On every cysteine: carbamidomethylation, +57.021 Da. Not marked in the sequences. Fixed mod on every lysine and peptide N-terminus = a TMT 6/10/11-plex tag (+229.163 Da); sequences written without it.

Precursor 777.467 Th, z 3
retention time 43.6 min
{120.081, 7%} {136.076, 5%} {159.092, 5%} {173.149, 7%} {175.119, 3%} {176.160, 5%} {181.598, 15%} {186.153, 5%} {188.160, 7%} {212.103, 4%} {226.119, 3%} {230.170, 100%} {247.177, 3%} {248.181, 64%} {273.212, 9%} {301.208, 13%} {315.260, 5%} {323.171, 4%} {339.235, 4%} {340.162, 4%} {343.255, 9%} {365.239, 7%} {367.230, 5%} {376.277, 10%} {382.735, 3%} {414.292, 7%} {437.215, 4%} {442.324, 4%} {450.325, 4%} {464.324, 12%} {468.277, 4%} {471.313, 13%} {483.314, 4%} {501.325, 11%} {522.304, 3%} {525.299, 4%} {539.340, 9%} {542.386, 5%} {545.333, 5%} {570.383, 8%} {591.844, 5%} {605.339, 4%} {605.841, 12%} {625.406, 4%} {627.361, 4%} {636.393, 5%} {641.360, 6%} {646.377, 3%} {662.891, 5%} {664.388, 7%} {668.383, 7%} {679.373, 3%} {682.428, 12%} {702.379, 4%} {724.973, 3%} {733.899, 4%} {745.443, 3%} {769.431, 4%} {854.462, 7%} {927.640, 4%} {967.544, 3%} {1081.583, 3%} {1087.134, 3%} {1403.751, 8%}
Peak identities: {"imm Y": 136.076, "imm W": 159.092, "intact tag": 230.170, "a1": 273.212, "b1": 301.208, "internal-PPQ": 323.171, "internal-PQN": 340.162, "y1": 376.277, "b2": 414.292, "internal-PPQN": 437.215, "b5^2+": 464.324, "b3": 471.313, "y2": 539.340, "a4": 542.386, "b4": 570.383, "b8^2+": 625.406, "y3": 668.383, "b9^2+": 682.428, "y9^2+": 702.379, "y4": 854.462, "b5": 927.640, "y5": 967.544, "y6": 1081.583, "y9": 1403.751}
Peptide call: ALGVKPPQNLWEYK
ID confidence: 99%
Alternative assignments: -
Modifications: only the fixed ones | Matched intensity: 50% | Bonds covered: 11 of 13 | Observed mass: 2329.379 Da | Residues the ladder does not order: P6-Q8

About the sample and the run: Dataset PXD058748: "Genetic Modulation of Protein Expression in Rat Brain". Organism: Rattus norvegicus. Conditions of this sample: material: whole brain. Proteolysis: trypsin. The peptide ions were fragmented by HCD; the mass spectrometer was Orbitrap Fusion.